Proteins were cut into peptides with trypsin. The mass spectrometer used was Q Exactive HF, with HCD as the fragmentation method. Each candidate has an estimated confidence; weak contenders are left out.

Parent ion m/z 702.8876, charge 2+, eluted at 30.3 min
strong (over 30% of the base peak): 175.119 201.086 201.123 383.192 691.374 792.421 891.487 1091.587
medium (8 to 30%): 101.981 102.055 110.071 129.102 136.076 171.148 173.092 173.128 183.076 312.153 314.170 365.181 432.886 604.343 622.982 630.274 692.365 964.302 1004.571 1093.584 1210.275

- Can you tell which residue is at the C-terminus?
  Arginine (R).

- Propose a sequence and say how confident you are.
  EAISLVTSGSTLAR
Assignment confidence: confident, 99%
Lower-ranked matches: -

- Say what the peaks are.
  102.055 [a1] | 173.092 [a2] | 173.128 [internal-IS-CO] | 175.119 [y1] | 183.076 [b2-H2O] | 201.086 [b2] | 201.123 [internal-IS] | 314.170 [b3] | 383.192 [b4-H2O] | 604.343 [y6] | 691.374 [y7] | 792.421 [y8] | 891.487 [y9] | 1004.571 [y10] | 1091.587 [y11]

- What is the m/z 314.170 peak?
  The annotation at m/z 314.170 is b3, which stands for the first 3 residues (EAI), charge 1+.

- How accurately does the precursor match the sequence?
  Since the calculated m/z is 702.8883, the error works out to -1.0 ppm.

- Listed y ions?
  y1, y6, y7, y8, y9, y10 and y11.